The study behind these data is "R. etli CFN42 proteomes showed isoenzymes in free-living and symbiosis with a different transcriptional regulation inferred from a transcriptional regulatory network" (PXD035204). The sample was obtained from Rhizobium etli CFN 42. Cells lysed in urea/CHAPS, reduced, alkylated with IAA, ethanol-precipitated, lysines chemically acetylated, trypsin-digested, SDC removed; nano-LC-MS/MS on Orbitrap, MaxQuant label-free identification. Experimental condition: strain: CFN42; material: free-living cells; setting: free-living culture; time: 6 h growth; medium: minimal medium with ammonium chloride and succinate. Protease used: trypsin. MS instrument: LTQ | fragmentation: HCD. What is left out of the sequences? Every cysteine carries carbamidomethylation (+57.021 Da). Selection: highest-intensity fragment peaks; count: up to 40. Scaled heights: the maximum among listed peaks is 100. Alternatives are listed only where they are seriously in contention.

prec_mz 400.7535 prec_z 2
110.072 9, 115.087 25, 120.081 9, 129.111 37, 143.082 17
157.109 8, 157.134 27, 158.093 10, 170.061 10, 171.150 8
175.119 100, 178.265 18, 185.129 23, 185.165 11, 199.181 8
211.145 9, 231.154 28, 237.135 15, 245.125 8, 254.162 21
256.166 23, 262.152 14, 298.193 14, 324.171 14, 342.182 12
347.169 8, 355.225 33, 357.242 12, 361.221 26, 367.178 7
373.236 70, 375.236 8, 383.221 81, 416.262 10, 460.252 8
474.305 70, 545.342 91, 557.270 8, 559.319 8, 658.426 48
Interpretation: AALALVSR (0.99)
Modifications: none; Share of listed intensity explained: 51%; Bond coverage: 6 of 7; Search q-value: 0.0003; Protein's organism: Rhizobium etli; Order not shown by the fragments: none
Interpreted peaks: 175.119 -> y1, 545.342 -> y5, 474.305 -> y4, 658.426 -> y6, 157.134 -> AL-CO internal, 361.221 -> y3, 115.087 -> a2, 185.129 -> AL internal, 256.166 -> b3, 143.082 -> b2, 262.152 -> y2, 158.093 -> y1-NH3, 157.109 -> y1-H2O, 245.125 -> y2-NH3